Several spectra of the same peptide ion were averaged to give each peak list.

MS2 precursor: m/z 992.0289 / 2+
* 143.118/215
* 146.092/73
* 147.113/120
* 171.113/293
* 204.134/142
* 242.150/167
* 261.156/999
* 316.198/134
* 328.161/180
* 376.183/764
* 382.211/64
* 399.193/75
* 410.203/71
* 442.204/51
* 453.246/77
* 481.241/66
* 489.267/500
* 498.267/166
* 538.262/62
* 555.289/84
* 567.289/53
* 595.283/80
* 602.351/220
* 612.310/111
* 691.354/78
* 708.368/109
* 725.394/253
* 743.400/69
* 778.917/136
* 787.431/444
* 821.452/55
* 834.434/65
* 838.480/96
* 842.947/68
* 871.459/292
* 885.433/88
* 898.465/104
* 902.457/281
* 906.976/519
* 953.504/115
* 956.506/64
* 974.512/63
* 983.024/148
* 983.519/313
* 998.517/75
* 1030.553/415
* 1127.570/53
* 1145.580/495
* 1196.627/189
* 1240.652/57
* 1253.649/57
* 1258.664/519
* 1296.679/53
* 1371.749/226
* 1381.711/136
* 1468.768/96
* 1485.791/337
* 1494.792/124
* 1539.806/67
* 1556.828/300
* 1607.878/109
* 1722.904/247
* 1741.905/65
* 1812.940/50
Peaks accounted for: 143.118 is a2, 147.113 is y1, 171.113 is b2, 204.134 is y2, 242.150 is b3, 261.156 is y3, 328.161 is internal AGQA, 376.183 is y4, 410.203 is b5-17, 481.241 is b6-17, 489.267 is y5, 498.267 is b6, 595.283 is b7-17, 602.351 is y6, 612.310 is b7, 691.354 is b14^2, 708.368 is b8-17, 725.394 is b8, 743.400 is y14^2, 778.917 is y15^2, 787.431 is y8, 821.452 is b9-17, 834.434 is y16-17^2, 838.480 is b9, 842.947 is y16^2, 871.459 is y17^2, 885.433 is y9-17, 898.465 is y18-17^2, 902.457 is y9, 906.976 is y18^2, 953.504 is b10, 956.506 is y19^2, 983.024 is p-18^2, 983.519 is p-17^2, 1030.553 is y10, 1127.570 is y11-18, 1145.580 is y11, 1196.627 is b12, 1240.652 is y12-18, 1253.649 is b13, 1258.664 is y12, 1371.749 is y13, 1381.711 is b14, 1468.768 is y14-17, 1485.791 is y14, 1494.792 is b15, 1539.806 is y15-17, 1556.828 is y15, 1607.878 is b16, 1722.904 is b17, 1741.905 is y17, 1812.940 is y18
Likeliest peptide: AVAGQANLLDKDGQIIDGGK (prob. 99%)
Modified residues: none | Elemental formula: C84H143N25O30 | Calculated mass: 1982.0433 Da | Intensity explained: 93% | Bond coverage: 19 of 19 | Protein: Guanine/hypoxanthine permease GhxP (ghxP, P0AF52) | Location: 278-297 | Order taken from the database: none

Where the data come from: Material from Escherichia coli was analysed. The method of fragmentation was HCD.